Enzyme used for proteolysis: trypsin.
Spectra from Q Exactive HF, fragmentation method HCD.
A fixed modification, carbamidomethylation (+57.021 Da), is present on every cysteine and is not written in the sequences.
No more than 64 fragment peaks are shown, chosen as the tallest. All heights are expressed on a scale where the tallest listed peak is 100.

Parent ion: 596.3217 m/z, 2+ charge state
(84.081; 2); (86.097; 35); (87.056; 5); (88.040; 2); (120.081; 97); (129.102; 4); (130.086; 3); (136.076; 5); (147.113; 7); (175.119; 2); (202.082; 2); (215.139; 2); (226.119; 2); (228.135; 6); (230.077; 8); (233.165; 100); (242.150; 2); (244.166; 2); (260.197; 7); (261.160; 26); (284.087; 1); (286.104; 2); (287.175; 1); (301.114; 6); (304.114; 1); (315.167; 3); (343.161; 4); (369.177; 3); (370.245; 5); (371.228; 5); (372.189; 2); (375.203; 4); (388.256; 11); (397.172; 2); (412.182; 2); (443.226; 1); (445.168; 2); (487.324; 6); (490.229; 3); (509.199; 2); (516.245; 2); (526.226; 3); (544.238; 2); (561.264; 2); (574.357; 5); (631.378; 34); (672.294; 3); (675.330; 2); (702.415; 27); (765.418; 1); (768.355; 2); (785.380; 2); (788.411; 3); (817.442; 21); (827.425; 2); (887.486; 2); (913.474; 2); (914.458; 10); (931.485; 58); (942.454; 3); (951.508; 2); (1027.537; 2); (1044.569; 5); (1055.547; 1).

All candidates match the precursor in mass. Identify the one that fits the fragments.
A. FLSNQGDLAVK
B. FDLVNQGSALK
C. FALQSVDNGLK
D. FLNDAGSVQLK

Answer: D (FLNDAGSVQLK).

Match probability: 99%
Fragment matches:
y1 147.11
y2 260.20
y3 388.26
y4 487.32
y5 574.36
y6 631.38
y7 702.42
y8 817.44
y9 931.49
y10 1044.57
b2 261.16
b3 375.20
b4 490.23
b5 561.26
y1-H2O 129.10
y1-NH3 130.09
y3-H2O 370.25
y3-NH3 371.23
y9-H2O 913.47
y9-NH3 914.46
b5-NH3 544.24
a2 233.17
int ND-CO 202.08
int LN 228.14
int ND 230.08
int QL 242.15
int NDA 301.11
int SVQ 315.17
int LND 343.16
int GSVQ 372.19
imm K-NH3 84.08
imm L/I 86.10
imm N 87.06
imm D 88.04
imm F 120.08
Probable second peptide in the scan: SSEVLEEIER, charge 2, m/z 595.80; its peaks: y1 175.12, b3 304.11, y5 675.33, y6 788.41, y7 887.49